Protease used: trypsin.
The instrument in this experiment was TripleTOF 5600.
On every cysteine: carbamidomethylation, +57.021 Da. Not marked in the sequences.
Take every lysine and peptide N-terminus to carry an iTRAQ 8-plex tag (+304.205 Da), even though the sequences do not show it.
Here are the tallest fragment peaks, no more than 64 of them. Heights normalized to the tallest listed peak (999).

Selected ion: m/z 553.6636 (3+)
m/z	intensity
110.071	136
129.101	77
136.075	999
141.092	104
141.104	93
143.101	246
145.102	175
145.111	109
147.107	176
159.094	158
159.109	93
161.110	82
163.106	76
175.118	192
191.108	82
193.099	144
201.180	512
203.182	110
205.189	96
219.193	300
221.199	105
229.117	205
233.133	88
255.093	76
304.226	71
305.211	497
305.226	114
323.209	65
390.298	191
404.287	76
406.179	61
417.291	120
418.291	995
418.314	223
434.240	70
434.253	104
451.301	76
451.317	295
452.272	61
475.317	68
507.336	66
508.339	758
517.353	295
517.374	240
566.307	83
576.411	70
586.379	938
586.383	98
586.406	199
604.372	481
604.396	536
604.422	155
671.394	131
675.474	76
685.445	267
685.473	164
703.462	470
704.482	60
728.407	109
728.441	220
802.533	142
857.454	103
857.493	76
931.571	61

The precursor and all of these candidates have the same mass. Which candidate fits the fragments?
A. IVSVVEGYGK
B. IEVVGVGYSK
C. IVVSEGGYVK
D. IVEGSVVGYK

Answer: A

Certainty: 0.99
Marked peaks: y1 = 451.317; y2 = 508.339; y3 = 671.394; y5 = 857.454; b1 = 418.291; b3 = 604.396; b4 = 703.462; b5 = 802.533; b6 = 931.571; b3-H2O = 586.383; b4-H2O = 685.445; a1 = 390.298; a3 = 576.411; internal VE = 229.117; immonium Y = 136.075; intact tag = 305.211